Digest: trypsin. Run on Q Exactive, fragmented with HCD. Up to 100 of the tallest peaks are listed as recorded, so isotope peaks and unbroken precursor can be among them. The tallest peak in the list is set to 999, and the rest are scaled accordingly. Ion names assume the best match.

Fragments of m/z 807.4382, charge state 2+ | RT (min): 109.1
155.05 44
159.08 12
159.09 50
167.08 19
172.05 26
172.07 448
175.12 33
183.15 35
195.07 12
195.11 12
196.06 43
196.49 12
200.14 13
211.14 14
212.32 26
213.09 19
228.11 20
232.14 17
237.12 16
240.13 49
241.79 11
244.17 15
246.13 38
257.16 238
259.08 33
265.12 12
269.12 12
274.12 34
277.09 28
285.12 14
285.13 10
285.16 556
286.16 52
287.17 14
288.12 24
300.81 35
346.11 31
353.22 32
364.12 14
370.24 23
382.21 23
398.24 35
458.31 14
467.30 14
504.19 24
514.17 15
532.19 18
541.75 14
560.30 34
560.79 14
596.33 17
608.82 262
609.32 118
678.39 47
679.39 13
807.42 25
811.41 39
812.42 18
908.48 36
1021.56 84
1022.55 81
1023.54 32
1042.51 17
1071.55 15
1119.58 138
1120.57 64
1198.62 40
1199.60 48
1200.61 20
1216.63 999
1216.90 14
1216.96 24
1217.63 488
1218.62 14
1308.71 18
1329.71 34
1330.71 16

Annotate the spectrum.
ion	m/z
y1 +R	175.12
y4 +IGI	458.31
y6 +GY	678.39
y8 +TE	908.48
y10 +PN	1119.58
y10 2+	560.30
y11 +P	1216.63
y11 2+	608.82
y12 +L	1329.71
b2 +GN	172.07
b3 +I	285.16
b4 +L	398.24
y11-H2O	1198.62
y11-NH3	1199.60
b2-NH3	155.05
a3	257.16
a4	370.24
int. LP-CO	183.15
int. PP	195.11
int. LP	211.14
int. TEG	288.12
b3 13C	286.16
y10 2+ 13C	560.79
y11 2+ 13C	609.32
y6 13C	679.39
y11-NH3 13C	1200.61
y11 13C	1217.63
y12 13C	1330.71

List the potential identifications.
GNILPPNTEGYIGIR
Probability: 0.99

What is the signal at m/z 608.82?
m/z 608.82 is y11 2+: the last 11 residues (PPNTEGYIGIR), charge 2+.